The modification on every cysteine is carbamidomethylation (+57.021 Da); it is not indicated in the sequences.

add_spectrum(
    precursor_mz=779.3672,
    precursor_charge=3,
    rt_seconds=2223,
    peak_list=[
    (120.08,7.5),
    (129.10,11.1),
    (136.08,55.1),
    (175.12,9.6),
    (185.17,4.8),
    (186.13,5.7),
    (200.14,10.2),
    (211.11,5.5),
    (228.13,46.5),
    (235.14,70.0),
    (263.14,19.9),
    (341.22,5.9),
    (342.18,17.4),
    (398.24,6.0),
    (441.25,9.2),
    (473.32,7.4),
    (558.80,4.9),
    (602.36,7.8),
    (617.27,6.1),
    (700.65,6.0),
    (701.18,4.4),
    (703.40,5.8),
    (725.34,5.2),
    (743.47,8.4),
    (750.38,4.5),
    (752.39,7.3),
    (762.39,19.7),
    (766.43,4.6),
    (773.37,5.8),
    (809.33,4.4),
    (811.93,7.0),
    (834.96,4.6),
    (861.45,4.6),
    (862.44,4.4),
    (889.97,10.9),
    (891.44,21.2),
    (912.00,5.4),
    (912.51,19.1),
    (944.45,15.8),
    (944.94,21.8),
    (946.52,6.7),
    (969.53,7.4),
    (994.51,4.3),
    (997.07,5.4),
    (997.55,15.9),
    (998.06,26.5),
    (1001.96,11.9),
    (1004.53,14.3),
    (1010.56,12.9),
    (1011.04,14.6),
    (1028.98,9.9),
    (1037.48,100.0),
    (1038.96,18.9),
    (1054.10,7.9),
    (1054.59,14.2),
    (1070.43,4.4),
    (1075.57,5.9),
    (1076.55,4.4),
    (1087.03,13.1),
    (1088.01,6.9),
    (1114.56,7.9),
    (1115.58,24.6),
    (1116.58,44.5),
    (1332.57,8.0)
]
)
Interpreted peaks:
y17²⁺ 1037.48
a2 235.14
imm. Y 136.08
y7 891.44
b2 263.14
y6 762.39
y15²⁺ 944.45
y8 1004.53
y18²⁺ 1087.03
y16²⁺ 1001.96
y17-NH3²⁺ 1028.98
y1 175.12
b11 1332.57
y5 602.36
imm. F 120.08
y4 473.32
y9 1075.57
precursor-H2O³⁺ 773.37
Best candidate: YVADSFRDCFALECEAVKR
Confidence in the match: almost certain, 99%
PTMs: only the fixed ones; Mass error: +3.1 ppm; Explained intensity: 45%; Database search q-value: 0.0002; Observed mass: 2335.080 Da

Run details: Digestion was done with trypsin. Acquisition: HCD on LTQ Orbitrap Elite.